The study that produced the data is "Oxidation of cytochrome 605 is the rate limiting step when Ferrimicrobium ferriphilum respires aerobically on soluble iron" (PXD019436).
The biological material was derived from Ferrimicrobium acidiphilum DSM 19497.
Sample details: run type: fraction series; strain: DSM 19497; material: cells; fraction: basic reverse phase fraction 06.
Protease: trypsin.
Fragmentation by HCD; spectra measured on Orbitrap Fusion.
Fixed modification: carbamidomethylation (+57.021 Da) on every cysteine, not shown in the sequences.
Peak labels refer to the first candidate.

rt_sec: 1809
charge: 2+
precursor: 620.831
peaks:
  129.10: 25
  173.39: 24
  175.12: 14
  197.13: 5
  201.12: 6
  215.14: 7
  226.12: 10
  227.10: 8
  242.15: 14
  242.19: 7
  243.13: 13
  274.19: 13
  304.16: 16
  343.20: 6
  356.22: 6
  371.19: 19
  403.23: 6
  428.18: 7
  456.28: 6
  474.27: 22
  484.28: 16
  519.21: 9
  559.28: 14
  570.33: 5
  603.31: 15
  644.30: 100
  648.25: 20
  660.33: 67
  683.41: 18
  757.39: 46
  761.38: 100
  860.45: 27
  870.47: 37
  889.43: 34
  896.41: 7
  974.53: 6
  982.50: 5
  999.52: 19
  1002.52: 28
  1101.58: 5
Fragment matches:
| m/z | ion |
|---|---|
| 175.12 | y1 |
| 304.16 | y2 |
| 644.30 | y5 |
| 757.39 | y6 |
| 870.47 | y7 |
| 999.52 | y8 |
| 242.15 | b3 |
| 371.19 | b4 |
| 484.28 | b5 |
| 343.20 | a4 |
| 456.28 | a5 |
| 356.22 | int LEI |
Suggested sequence: GALEILPQDER
Certainty: 99%
Mods: none; Chemical formula: C53H89N15O19; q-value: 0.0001; From protein: ECF RNA polymerase sigma factor SigK (sigK, A0A0D8FYM4); Location: 146-156; Residues the ladder does not order: G1-L3, P7-D9